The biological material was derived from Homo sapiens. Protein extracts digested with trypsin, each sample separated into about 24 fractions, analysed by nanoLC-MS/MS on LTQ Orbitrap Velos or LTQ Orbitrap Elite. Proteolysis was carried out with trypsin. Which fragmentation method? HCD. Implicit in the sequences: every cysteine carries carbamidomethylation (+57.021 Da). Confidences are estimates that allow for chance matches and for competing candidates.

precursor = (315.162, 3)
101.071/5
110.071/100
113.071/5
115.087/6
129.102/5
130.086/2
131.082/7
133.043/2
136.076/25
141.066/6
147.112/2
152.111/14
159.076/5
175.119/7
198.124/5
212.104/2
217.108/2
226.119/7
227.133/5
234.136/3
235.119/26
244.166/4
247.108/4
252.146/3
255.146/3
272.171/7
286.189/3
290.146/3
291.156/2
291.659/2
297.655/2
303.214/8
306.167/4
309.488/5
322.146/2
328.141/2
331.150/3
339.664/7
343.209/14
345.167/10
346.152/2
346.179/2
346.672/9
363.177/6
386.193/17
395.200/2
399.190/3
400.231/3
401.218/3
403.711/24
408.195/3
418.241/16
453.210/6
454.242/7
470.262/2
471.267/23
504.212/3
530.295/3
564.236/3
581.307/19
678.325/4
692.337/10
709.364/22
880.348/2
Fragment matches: 147.112 -> y1 +K, 303.214 -> y2 +R, 152.111 -> y2²⁺, 418.241 -> y3 +D, 581.307 -> y4 +Y, 291.156 -> y4²⁺, 709.364 -> y5 +Q, 403.711 -> y6²⁺ +P, 235.119 -> b2 +HP, 363.177 -> b3 +Q, 399.190 -> b6²⁺ +YDR, 129.102 -> y1-H2O, 130.086 -> y1-NH3, 286.189 -> y2-NH3, 400.231 -> y3-H2O, 401.218 -> y3-NH3, 692.337 -> y5-NH3, 346.179 -> y5-H2O²⁺, 346.672 -> y5-NH3²⁺, 395.200 -> y6-NH3²⁺, 217.108 -> b2-H2O, 345.167 -> b3-H2O, 346.152 -> b3-NH3, 309.488 -> p-NH3³⁺, 198.124 -> int PQ-CO, 226.119 -> int PQ, 504.212 -> int PQYD, 101.071 -> imm(Q), 110.071 -> imm(H), 136.076 -> imm(Y)
Leading candidate: HPQYDRK (confident)
Modifications: none; Chemical formula: C41H62N14O12; Bond coverage: 6 of 6; From protein: Serine protease 1 (PRSS1, P07477); Species: Homo sapiens; Order taken from the database: none